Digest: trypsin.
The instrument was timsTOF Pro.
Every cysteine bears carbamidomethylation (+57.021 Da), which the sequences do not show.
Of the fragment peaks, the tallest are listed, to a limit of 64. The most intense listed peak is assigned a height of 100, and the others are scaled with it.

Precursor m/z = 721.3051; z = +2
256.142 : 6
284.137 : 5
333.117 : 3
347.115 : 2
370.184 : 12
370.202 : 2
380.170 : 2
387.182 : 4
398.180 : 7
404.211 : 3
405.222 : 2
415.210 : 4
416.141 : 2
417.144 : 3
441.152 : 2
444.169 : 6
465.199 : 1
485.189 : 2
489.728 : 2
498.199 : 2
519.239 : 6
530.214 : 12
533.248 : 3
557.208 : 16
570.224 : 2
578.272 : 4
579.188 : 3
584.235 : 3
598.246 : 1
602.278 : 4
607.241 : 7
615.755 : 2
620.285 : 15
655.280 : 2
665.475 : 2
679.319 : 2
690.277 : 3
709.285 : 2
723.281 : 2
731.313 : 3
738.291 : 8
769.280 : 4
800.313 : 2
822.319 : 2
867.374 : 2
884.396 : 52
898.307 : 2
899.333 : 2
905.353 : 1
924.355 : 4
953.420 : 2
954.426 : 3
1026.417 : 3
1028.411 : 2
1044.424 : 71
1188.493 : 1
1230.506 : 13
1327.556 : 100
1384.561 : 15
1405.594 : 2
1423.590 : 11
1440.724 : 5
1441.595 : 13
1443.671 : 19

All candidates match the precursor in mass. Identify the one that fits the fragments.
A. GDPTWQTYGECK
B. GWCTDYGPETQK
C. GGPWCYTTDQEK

GGPWCYTTDQEK (C). Tally of matched b and y ions: 1 for A, 1 for B and 10 for C.

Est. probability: 99%
Ion assignments: 404.211: y3 | 519.239: y4 | 620.285: y5 | 884.396: y7 | 1044.424: y8 | 1230.506: y9 | 615.755: y9(2+) | 1327.556: y10 | 398.180: b4 | 822.319: b7 | 387.182: y3-NH3 | 602.278: y5-H2O | 867.374: y7-NH3 | 1026.417: y8-H2O | 607.241: y9-NH3(2+) | 655.280: y10-H2O(2+) | 380.170: b4-H2O | 905.353: b8-H2O | 370.184: a4 | 1441.595: precursor | 256.142: int. PW-CO | 284.137: int. PW | 347.115: int. WC | 444.169: int. PWC